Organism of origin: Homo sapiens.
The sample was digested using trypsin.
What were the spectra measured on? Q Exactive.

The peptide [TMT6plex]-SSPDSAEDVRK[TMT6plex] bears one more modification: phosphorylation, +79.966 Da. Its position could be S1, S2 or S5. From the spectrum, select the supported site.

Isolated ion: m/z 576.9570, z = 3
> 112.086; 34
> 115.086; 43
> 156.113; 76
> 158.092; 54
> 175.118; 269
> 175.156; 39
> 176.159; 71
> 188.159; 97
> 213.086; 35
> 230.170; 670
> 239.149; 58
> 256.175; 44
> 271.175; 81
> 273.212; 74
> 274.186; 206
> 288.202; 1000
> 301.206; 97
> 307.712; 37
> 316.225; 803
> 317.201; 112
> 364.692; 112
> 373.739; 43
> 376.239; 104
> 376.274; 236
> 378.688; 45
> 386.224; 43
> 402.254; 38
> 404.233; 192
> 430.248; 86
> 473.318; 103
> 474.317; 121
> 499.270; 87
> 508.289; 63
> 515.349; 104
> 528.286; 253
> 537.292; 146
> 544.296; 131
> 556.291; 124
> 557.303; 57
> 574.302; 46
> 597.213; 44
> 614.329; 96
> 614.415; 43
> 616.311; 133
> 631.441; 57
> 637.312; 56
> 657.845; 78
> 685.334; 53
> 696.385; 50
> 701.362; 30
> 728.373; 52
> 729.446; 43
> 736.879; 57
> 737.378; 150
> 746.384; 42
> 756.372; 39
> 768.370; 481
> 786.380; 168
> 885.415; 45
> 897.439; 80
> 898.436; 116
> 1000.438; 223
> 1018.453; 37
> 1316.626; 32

The site is S5, and the peptide is written [TMT6plex]-SSPDS[Phospho]AEDVRK[TMT6plex]. The assignment to S5 agrees with b2+ at 404.233 and b4+ at 616.311, while the assignment to S2 does not. Take b1+ at 317.201, b2+ at 404.233 and b4+ at 616.311: this evidence fits S5 and not S1.

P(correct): 0.99
Fragment annotation:
ion	m/z
immonium R-NH3	112.086
whole tag	230.170
y3-NH3++	307.712
y3++	316.225
b1+	317.201
y4++	373.739
a2+	376.239
y1+	376.274
b2-H2O+	386.224
b2+	404.233
y7-H3PO4++	508.289
y2-NH3+	515.349
parent-H3PO4+++	544.296
y9-H3PO4++	614.329
y3-NH3+	614.415
b4+	616.311
y3+	631.441
y10-H3PO4++	657.845
b5-H3PO4+	685.334
y4-NH3+	729.446
b6-H3PO4+	756.372
b7-H3PO4+	885.415
b8-H3PO4+	1000.438